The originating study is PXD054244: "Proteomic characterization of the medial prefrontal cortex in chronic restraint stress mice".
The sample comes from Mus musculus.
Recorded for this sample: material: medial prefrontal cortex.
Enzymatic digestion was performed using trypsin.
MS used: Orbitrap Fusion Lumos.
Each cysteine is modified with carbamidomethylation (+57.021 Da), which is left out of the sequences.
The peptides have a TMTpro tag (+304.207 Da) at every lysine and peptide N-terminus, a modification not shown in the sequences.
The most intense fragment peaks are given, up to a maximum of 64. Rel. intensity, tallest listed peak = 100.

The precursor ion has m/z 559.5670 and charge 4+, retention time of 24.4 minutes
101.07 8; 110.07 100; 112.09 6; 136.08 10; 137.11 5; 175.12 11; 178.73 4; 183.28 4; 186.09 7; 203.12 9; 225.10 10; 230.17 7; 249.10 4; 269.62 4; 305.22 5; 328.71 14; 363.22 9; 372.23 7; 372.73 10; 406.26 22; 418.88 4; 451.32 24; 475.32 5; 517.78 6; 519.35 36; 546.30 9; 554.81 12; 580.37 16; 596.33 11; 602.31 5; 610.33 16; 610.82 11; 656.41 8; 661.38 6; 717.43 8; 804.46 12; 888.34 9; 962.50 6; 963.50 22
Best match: TIHSYQGQVISHEK
Confidence: very high
Other candidates: nothing close
PTMs: only the fixed ones
Elemental formula: C87[13C]14H161N23[15N]4O29
Error: +3.8 ppm
Intensity explained: 68%
Cleavages seen: 11 of 13
Neutral mass: 2234.239 Da
Order taken from the database: Y5-Q6, V9-I10
Assignments:
  101.07 Q immonium
  110.07 H immonium
  136.08 Y immonium
  186.09 internal-QG
  225.10 internal-HS
  305.22 intact tag
  328.71 b3++
  363.22 b4-H2O++
  372.23 b4++
  406.26 b1
  451.32 y1
  517.78 b6++
  519.35 b2
  546.30 b7++
  580.37 y2
  610.33 b8++
  656.41 b3
  717.43 y3
  804.46 y4